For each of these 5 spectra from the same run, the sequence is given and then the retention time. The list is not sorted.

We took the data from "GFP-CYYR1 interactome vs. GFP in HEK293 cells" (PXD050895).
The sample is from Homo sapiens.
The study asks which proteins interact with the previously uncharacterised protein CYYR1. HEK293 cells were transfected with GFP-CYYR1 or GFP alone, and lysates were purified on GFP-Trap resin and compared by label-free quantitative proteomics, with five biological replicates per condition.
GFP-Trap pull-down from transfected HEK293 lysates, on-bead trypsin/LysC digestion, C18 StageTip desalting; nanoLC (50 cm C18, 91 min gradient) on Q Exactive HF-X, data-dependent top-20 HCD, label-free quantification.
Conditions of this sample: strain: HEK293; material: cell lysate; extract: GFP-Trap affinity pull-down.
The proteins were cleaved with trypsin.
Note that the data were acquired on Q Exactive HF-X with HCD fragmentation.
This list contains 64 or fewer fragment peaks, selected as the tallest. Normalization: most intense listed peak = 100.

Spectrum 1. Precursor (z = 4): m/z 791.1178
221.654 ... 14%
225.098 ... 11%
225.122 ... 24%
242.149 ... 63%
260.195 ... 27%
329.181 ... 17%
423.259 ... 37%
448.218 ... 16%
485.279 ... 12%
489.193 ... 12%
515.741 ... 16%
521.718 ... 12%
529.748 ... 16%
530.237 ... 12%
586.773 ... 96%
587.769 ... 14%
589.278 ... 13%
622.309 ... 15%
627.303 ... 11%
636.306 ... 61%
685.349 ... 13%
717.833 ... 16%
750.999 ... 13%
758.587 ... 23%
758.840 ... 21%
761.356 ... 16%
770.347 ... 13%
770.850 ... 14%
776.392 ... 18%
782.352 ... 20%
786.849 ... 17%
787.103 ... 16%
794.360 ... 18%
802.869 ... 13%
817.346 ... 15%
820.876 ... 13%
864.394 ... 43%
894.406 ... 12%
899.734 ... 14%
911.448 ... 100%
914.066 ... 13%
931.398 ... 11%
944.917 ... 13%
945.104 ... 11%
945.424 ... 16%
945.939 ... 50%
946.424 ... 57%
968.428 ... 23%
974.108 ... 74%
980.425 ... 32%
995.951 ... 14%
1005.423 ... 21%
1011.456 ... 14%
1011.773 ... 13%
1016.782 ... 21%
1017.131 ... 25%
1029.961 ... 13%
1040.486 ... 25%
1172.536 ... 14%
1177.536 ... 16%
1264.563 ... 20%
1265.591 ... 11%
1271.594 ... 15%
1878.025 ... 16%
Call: IQSHSRGEYNVYSTFQSHEPEFDYLK
Confidence: confident
Ions assigned: {"y(2)": 260.195, "y(3)": 423.259, "y(5)": 685.349, "y(7)": 911.448, "y(8)": 1040.486, "y(9)": 1177.536, "y(9)++": 589.278, "y(10)": 1264.563, "y(12)++": 770.347, "y(13)++": 820.876, "y(14)++": 864.394, "y(15)++": 945.939, "y(23)+++": 945.104, "y(24)+++": 974.108, "y(25)+++": 1016.782, "b(2)": 242.149, "b(3)": 329.181, "b(8)++": 448.218, "b(9)++": 529.748, "b(10)": 1172.536, "b(10)++": 586.773, "b(11)": 1271.594, "b(11)++": 636.306, "b(12)++": 717.833, "b(13)++": 761.356, "b(19)+++": 750.999, "y(7)-NH3": 894.406, "b(2)-NH3": 225.122, "b(11)-H2O++": 627.303, "b(14)-H2O++": 802.869, "parent-NH3++++": 786.849, "int SH": 225.098, "int PEFD": 489.193, "y(12)++ isotope": 770.850, "parent-NH3++++ isotope": 787.103}
RT: 57.6 min

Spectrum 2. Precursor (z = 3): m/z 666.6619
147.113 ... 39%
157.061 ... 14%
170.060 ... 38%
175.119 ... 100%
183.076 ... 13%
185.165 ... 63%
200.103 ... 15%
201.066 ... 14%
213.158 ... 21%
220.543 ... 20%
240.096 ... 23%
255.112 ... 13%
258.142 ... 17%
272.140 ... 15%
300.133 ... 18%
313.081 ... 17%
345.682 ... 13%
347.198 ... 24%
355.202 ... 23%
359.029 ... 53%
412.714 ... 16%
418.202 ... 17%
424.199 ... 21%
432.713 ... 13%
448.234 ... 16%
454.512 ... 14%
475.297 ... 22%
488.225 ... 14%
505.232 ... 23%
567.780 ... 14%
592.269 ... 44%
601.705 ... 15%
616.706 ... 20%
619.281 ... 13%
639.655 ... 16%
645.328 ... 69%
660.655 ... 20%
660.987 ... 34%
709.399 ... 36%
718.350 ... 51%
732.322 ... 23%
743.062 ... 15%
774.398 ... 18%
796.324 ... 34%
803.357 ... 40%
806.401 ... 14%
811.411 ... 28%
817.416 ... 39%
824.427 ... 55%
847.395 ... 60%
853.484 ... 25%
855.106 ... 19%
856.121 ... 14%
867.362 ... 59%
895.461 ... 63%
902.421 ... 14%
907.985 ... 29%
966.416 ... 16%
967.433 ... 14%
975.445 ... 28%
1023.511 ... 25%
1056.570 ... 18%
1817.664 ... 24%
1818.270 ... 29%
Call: M[Oxidation]VRESVEQQADSFKATR
Confidence: confident
Ions assigned: {"y(1)": 175.119, "y(3)": 347.198, "y(4)": 475.297, "y(6)": 709.399, "y(6)++": 355.202, "y(7)": 824.427, "y(7)++": 412.714, "y(8)": 895.461, "y(8)++": 448.234, "y(9)": 1023.511, "b(5)": 619.281, "b(6)": 718.350, "b(7)": 847.395, "b(7)++": 424.199, "b(8)": 975.445, "b(8)++": 488.225, "y(7)-H2O": 806.401, "y(10)-NH3++": 567.780, "parent-CH4SO+++": 645.328, "parent-H2O+++": 660.655, "parent-NH3+++": 660.987}
RT: 30.9 min

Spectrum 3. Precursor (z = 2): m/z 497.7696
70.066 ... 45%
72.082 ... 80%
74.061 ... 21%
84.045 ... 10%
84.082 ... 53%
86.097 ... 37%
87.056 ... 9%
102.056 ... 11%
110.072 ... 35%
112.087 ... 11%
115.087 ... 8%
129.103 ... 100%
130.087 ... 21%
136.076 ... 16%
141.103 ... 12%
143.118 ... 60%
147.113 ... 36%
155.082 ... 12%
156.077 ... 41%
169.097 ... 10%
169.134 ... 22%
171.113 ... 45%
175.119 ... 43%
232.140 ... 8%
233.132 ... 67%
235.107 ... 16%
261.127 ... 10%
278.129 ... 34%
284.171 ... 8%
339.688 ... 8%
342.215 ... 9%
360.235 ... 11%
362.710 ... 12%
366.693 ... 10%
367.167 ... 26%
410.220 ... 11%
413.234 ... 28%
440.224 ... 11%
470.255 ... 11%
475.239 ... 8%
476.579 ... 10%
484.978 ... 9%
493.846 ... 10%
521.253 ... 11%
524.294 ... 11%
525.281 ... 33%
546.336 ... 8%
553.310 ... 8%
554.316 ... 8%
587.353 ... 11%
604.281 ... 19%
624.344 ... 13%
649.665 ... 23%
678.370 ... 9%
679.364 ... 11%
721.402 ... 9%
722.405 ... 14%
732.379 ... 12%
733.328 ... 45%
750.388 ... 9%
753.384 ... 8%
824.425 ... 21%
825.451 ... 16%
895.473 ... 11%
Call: VAAEVPHGSK
Confidence: confident
Ions assigned: {"y(1)": 147.113, "y(5)": 525.281, "y(6)": 624.344, "y(7)": 753.384, "y(8)": 824.425, "y(9)": 895.473, "b(2)": 171.113, "b(5)": 470.255, "y(1)-H2O": 129.103, "y(1)-NH3": 130.087, "y(4)-H2O": 410.220, "a(2)": 143.118, "P immonium": 70.066, "V immonium": 72.082, "E-H2O immonium": 84.045, "K-NH3 immonium": 84.082, "E immonium": 102.056, "H immonium": 110.072}
RT: 19.7 min

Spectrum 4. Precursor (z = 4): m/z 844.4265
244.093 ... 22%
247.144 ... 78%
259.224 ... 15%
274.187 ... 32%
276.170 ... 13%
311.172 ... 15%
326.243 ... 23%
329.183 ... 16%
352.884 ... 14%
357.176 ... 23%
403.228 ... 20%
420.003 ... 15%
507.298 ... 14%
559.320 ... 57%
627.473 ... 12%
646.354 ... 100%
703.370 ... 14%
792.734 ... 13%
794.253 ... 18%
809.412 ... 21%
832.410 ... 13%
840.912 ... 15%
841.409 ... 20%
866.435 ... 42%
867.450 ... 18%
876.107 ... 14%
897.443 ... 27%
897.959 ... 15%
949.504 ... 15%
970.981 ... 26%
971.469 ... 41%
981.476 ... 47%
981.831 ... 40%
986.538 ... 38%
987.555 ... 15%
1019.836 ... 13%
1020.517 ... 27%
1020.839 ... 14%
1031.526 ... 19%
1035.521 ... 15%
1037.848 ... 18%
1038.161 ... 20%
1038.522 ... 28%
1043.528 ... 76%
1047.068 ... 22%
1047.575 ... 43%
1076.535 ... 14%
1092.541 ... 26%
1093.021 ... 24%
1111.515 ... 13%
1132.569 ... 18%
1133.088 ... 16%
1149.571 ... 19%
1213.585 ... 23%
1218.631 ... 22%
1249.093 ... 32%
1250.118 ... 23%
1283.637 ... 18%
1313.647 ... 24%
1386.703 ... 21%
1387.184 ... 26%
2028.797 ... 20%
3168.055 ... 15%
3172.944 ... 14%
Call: FVADGIFKAELNEFLTRELAEDGYSGVEVR
Confidence: confident
Ions assigned: {"y(2)": 274.187, "y(3)": 403.228, "y(5)": 559.320, "y(6)": 646.354, "y(7)": 809.412, "y(8)": 866.435, "y(9)": 981.476, "y(15)++": 840.912, "y(16)++": 897.443, "y(17)++": 970.981, "y(18)++": 1035.521, "y(19)++": 1092.541, "y(21)++": 1213.585, "y(22)++": 1249.093, "y(24)++": 1386.703, "y(27)+++": 1019.836, "y(28)+++": 1043.528, "y(29)+++": 1076.535, "b(2)": 247.144, "b(9)": 949.504, "b(20)++": 1133.088, "b(23)++": 1283.637, "y(15)-NH3++": 832.410, "int NE": 244.093, "int FK": 276.170, "int KAE-H2O": 311.172, "int KAE": 329.183, "int ELN": 357.176, "y(15)++ isotope": 841.409}
RT: 96.5 min

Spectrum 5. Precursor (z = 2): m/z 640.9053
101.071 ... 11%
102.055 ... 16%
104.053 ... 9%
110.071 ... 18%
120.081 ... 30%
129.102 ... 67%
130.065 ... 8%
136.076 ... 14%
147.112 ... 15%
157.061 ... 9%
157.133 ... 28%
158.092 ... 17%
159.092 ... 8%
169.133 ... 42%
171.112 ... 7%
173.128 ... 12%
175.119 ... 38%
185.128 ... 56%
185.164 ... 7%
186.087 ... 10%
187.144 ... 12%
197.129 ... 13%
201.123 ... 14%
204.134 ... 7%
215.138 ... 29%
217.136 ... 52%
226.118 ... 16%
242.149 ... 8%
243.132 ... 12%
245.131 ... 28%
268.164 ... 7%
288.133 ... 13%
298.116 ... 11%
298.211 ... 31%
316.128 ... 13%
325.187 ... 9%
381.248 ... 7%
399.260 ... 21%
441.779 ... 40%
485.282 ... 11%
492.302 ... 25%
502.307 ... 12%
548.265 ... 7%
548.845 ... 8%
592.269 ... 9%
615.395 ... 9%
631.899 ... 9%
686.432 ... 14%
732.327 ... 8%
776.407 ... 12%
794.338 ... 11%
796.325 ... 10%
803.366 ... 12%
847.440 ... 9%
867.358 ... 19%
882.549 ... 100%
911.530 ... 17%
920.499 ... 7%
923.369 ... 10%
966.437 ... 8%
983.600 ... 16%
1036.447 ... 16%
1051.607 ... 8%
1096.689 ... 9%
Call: ALLTPVAIAAGRK
Confidence: confident
Ions assigned: {"y(1)": 147.112, "y(5)": 502.307, "y(6)": 615.395, "y(7)": 686.432, "y(9)": 882.549, "y(9)++": 441.779, "y(10)": 983.600, "y(10)++": 492.302, "y(11)": 1096.689, "y(11)++": 548.845, "b(2)": 185.128, "b(3)": 298.211, "b(4)": 399.260, "y(1)-H2O": 129.102, "y(5)-NH3": 485.282, "b(4)-H2O": 381.248, "a(2)": 157.133, "parent-H2O++": 631.899, "int PVA": 268.164}
RT: 50.0 min